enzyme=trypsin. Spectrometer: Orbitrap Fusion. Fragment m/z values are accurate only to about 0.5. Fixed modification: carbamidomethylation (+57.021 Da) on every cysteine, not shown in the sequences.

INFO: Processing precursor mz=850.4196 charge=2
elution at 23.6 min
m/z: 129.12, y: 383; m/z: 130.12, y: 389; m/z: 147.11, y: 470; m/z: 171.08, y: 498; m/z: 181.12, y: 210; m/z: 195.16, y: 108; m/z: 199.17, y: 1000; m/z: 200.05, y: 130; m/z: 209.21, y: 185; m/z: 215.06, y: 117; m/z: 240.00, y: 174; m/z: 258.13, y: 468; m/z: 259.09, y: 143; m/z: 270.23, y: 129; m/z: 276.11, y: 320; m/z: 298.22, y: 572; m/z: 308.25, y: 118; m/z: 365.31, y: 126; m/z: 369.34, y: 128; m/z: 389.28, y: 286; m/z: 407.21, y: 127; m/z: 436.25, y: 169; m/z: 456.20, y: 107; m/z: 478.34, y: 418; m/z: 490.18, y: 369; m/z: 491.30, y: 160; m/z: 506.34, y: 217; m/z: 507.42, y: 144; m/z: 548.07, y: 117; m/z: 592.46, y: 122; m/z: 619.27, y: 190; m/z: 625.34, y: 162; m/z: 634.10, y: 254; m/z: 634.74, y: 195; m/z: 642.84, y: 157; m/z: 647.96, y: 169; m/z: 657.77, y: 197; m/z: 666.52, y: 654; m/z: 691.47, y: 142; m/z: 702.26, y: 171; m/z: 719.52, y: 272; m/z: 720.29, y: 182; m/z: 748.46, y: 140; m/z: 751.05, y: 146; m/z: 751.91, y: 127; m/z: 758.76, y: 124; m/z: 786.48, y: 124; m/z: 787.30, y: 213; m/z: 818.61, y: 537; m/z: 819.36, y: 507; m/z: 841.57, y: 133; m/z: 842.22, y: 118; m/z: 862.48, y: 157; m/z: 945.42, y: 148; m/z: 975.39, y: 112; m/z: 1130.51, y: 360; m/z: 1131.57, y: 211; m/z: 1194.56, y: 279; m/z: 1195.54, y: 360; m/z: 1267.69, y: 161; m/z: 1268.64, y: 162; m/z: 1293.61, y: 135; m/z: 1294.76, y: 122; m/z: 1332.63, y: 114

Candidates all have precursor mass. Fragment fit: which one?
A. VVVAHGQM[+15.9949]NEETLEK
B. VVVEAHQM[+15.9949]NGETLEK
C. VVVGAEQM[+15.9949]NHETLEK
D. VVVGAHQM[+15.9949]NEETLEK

A. For the b and y ions, the match counts are 16 for A, 10 for B, 9 for C and 12 for D.

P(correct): 0.99
Peak annotations:
- 147.11: y1
- 276.11: y2
- 389.28: y3
- 490.18: y4
- 619.27: y5
- 748.46: y6
- 862.48: y7
- 1194.56: y10
- 666.52: y11++
- 199.17: b2
- 298.22: b3
- 369.34: b4
- 506.34: b5
- 691.47: b7
- 129.12: y1-H2O
- 130.12: y1-NH3
- 258.13: y2-H2O
- 181.12: b2-H2O
- 1293.61: b12-H2O
- 171.08: a2
- 270.23: a3
- 478.34: a5
- 841.57: prec-H2O++
- 491.30: y4 M+1
- 1294.76: b12-H2O M+1